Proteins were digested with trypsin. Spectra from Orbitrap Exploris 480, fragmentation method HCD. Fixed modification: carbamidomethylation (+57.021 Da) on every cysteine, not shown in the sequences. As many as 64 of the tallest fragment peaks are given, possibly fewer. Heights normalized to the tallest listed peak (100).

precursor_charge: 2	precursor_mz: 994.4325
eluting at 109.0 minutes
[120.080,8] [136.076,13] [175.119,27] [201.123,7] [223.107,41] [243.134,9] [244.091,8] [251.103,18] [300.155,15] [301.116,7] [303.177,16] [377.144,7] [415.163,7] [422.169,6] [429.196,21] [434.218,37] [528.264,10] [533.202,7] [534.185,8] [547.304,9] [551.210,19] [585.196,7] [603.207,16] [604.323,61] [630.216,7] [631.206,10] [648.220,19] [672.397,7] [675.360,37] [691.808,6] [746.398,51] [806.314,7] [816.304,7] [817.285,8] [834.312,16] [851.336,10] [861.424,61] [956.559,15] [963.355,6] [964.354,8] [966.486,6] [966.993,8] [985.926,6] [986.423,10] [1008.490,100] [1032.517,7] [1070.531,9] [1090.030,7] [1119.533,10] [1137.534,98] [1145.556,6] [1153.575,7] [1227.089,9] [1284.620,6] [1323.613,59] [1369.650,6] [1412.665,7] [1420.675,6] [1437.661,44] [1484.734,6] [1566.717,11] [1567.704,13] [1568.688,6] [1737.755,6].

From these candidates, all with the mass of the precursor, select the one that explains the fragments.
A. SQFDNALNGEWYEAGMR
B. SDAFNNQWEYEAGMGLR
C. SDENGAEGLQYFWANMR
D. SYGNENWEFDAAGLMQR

It's D: SYGNENWEFDAAGLMQR. Looking at matched b and y ions, we get 2 for A, 3 for B, 2 for C and 18 for D.

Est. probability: 0.99
Peak labels: 120.080 immonium F | 136.076 immonium Y | 175.119 y1 | 223.107 a2 | 244.091 internal-NE | 251.103 b2 | 301.116 internal-GNE | 303.177 y2 | 422.169 b4 | 434.218 y3 | 533.202 b5-18 | 534.185 b5-17 | 547.304 y4 | 551.210 b5 | 604.323 y5 | 648.220 b6-17 | 675.360 y6 | 746.398 y7 | 834.312 b7-17 | 851.336 b7 | 861.424 y8 | 963.355 b8-17 | 985.926 p-17^2 | 986.423 p-17^2 iso1 | 1008.490 y9 | 1119.533 y10-18 | 1137.534 y10 | 1323.613 y11 | 1437.661 y12 | 1566.717 y13 | 1737.755 y15
Apparently also in the isolation window: ADIEVFQNMTGTTGAAWNDPVRGGELTK/3 at m/z 993.48, with 300.155 b3 | 429.196 b4 | 528.264 b5 | 956.559 y9